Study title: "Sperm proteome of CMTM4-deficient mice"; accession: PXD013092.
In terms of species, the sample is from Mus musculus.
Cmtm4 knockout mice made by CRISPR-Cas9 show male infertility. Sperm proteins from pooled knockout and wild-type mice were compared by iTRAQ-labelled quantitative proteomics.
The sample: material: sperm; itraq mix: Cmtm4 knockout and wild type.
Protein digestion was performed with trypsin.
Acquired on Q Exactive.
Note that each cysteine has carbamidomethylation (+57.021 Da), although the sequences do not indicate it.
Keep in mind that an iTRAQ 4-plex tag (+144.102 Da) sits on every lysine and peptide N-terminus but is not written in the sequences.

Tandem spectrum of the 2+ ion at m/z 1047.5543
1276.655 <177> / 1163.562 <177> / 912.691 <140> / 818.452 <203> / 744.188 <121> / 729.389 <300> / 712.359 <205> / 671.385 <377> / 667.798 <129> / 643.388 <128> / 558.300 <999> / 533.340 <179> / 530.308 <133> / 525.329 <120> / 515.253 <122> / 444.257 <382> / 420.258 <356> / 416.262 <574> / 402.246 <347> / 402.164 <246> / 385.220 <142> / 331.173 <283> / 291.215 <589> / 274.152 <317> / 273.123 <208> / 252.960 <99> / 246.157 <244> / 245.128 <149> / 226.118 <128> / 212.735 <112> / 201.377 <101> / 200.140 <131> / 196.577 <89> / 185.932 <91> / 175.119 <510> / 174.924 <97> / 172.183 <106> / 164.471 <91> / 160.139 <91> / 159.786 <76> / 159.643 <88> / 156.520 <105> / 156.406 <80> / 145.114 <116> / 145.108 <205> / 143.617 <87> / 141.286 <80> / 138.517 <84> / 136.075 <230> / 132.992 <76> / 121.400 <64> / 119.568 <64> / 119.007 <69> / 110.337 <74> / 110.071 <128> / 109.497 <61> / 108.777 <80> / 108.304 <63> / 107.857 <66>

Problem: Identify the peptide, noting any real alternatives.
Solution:
* EGINIFLDGYVPTENLR (99%)

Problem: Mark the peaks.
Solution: 136.075 (imm Y); 145.108 (intact tag); 175.119 (y1+); 246.157 (a1+); 274.152 (b1+); 331.173 (b2+); 385.220 (y3-NH3+); 402.246 (y3+); 416.262 (a3+); 444.257 (b3+); 530.308 (a4+); 558.300 (b4+); 643.388 (a5+); 671.385 (b5+); 712.359 (y12++); 729.389 (y6+); 818.452 (b6+); 1163.562 (y10+); 1276.655 (y11+)